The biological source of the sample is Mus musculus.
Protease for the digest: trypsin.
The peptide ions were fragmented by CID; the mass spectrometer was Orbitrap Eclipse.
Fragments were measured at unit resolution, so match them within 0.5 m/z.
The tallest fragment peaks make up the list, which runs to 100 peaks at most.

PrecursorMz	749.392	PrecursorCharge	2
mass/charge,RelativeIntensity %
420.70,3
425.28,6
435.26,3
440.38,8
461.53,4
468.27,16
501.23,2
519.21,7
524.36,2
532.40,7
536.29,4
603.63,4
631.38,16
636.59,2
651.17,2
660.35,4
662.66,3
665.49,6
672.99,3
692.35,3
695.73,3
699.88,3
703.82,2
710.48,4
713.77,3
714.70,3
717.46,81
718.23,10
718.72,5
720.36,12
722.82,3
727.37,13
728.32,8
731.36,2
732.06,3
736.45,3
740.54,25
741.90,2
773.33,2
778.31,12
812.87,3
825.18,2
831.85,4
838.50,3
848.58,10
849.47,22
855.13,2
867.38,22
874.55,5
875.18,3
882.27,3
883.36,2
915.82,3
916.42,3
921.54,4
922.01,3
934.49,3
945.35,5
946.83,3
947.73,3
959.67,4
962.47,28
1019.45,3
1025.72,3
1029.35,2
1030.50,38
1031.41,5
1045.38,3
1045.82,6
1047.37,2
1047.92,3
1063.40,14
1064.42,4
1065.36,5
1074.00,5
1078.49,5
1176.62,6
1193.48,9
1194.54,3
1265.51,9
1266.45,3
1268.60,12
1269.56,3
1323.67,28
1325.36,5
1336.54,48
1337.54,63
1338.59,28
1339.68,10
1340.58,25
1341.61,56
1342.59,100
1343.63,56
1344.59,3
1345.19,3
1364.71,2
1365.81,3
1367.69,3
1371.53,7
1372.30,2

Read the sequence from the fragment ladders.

Converting the precursor at m/z 749.392 (2+) to neutral mass gives 1496.769 Da.

y ions, from the C-terminus, starting at water plus a proton (19.018):
y 435.26: +416.24 = a stretch of undetermined residues
y 536.29: +101.03 = T
y 720.36: +184.07 = perhaps A + L/I, or P + S (order unknown)
y 867.38: +147.02 = F
y 1030.50: +163.12 = Y
Gap between the last y ion and the whole peptide (MH+): 467.28 = Y with the terminal +304.21

Take a proton (1.007) as the start and read the b series from the N-terminus:
b1 468.27: +467.26 = Y with the terminal +304.21
b2 631.38: +163.11 = Y
b3 778.31: +146.93 = F
b4 849.47: +71.16 = A
b5 962.47: +113.00 = L/I
b 1323.67: +361.20 = a stretch of undetermined residues
Subtracting water and the last b ion from MH+: 156.10 = R

From b 1323.67, y 435.26 and the neutral mass: 260.15 = perhaps E + M, or F + L/I, or L/I + M(+15.99), or P + Y (order unknown)

These singly charged ions give only part of the sequence: [+304.2071]-YYFALT(260.15 Da)R. Leu and Ile weigh the same, so both are written L.

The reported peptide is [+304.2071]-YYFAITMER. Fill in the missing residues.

260.15 Da is ME, whose residues add up to 260.083.
Calculated mass 1496.766 Da; observed 1496.769 Da.

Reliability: confident, 99%
Fragment annotation: 435.26 (y3), 536.29 (y4), 720.36 (y6), 867.38 (y7), 1030.50 (y8), 468.27 (b1), 631.38 (b2), 778.31 (b3), 849.47 (b4), 962.47 (b5), 1323.67 (b8), 519.21 (y4-NH3), 1176.62 (b7-H2O), 740.54 (parent-H2O^2), 1031.41 (y8 13C)